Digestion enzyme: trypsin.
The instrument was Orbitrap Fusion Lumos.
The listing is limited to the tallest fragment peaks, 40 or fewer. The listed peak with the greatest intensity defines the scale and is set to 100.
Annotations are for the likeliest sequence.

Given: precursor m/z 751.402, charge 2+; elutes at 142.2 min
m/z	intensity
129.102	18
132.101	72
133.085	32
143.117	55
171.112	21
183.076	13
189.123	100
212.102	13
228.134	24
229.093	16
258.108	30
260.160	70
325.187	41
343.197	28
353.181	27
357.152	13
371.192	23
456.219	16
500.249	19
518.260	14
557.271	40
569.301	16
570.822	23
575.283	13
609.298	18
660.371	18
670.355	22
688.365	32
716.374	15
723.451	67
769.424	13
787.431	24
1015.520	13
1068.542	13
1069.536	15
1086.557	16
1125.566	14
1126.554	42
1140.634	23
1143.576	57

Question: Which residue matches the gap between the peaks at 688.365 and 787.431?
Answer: It works out to 99.066, which fits valine (V) (residue mass 99.068).

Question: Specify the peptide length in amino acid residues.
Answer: The peptide has 16 residues.

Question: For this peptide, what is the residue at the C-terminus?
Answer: Leucine or isoleucine (L/I).

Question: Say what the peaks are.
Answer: [(132.101, "y1"), (171.112, "y2-H2O"), (183.076, "b2-H2O"), (189.123, "y2"), (228.134, "AGV internal"), (229.093, "NN internal"), (258.108, "b3"), (260.160, "y3"), (343.197, "a4"), (353.181, "b4-H2O"), (357.152, "NNAG internal"), (371.192, "b4"), (500.249, "b5-H2O"), (518.260, "b5"), (557.271, "b6-H2O"), (575.283, "b6"), (660.371, "a7"), (670.355, "b7-H2O"), (688.365, "b7"), (769.424, "b8-H2O"), (787.431, "b8"), (1015.520, "b10"), (1068.542, "b11-H2O"), (1069.536, "b11-NH3"), (1086.557, "b11"), (1125.566, "b12-H2O"), (1126.554, "b12-NH3"), (1143.576, "b12")]

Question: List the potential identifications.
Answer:
1. EAGLFGLVNNAGVAGI: 99%

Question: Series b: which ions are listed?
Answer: b3, b4, b5, b6, b7, b8, b10, b11 and b12.

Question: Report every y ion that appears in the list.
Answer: y1, y2 and y3.